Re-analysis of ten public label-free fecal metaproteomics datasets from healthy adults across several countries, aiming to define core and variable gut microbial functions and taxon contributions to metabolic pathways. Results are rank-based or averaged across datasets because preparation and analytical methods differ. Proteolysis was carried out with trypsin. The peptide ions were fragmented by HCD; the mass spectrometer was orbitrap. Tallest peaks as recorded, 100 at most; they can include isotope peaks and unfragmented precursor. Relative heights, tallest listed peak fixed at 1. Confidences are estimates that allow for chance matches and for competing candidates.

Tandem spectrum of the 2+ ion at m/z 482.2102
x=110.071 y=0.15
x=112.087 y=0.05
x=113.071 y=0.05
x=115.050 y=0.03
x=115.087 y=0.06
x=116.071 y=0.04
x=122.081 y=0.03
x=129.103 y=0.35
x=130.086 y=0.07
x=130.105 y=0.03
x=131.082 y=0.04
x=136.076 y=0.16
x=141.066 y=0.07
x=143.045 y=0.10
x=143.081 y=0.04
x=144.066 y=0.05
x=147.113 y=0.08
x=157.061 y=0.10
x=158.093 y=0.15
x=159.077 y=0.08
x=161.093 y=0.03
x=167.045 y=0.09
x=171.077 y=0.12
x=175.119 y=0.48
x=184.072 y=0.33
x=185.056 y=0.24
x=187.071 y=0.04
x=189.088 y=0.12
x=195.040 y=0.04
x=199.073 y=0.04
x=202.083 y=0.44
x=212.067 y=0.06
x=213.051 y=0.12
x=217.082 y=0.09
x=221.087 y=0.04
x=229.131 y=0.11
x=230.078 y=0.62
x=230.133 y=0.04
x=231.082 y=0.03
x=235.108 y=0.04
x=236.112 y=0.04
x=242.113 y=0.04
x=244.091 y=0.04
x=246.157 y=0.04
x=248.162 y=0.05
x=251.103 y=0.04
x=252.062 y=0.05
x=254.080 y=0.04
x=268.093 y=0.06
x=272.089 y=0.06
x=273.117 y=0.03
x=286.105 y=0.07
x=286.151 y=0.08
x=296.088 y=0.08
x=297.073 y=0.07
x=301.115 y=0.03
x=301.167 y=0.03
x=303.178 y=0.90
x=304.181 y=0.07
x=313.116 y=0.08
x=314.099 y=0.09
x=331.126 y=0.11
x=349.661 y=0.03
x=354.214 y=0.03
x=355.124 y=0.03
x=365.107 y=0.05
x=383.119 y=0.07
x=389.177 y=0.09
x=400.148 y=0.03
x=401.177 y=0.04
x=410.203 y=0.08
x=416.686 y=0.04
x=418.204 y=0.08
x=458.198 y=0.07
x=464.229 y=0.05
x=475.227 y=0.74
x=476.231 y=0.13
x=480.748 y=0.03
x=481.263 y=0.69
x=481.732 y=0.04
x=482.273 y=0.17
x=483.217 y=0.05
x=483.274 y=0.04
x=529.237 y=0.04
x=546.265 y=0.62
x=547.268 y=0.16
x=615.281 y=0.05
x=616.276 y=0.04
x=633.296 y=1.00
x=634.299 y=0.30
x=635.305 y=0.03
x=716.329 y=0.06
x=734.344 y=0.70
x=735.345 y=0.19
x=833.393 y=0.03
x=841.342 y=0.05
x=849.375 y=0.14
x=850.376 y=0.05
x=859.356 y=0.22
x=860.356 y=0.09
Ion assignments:
m/z 175.12: y1 +R
m/z 246.16: y2 +A
m/z 303.18: y3 +G
m/z 418.20: y4 +D
m/z 475.23: y5 +G
m/z 546.27: y6 +A
m/z 633.30: y7 +S
m/z 734.34: y8 +T
m/z 849.38: y9 +D
m/z 230.08: b2 +ND
m/z 331.13: b3 +T
m/z 158.09: y1-NH3
m/z 229.13: y2-NH3
m/z 286.15: y3-NH3
m/z 401.18: y4-NH3
m/z 458.20: y5-NH3
m/z 529.24: y6-NH3
m/z 615.28: y7-H2O
m/z 616.28: y7-NH3
m/z 716.33: y8-H2O
m/z 212.07: b2-H2O
m/z 213.05: b2-NH3
m/z 313.12: b3-H2O
m/z 314.10: b3-NH3
m/z 400.15: b4-H2O
m/z 202.08: a2
m/z 131.08: internal SA-CO
m/z 141.07: internal SA-H2O
m/z 159.08: internal SA
m/z 161.09: internal TS-CO
m/z 171.08: internal TS-H2O
m/z 189.09: internal TS
m/z 199.07: internal DT-H2O
m/z 217.08: internal DT
m/z 244.09: internal AGD
m/z 301.12: internal AGDG
m/z 112.09: imm. R-NH3
m/z 230.13: y2-NH3 M+1
m/z 231.08: b2 M+1
m/z 304.18: y3 M+1
m/z 476.23: y5 M+1
m/z 547.27: y6 M+1
m/z 634.30: y7 M+1
m/z 635.31: y7 M+2
m/z 735.35: y8 M+1
m/z 850.38: y9 M+1
Match: NDTSAGDGAR
Reliability: 99%
PTMs: none
Cleavages seen: 9 of 9
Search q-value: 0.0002
Observed mass: 962.406 Da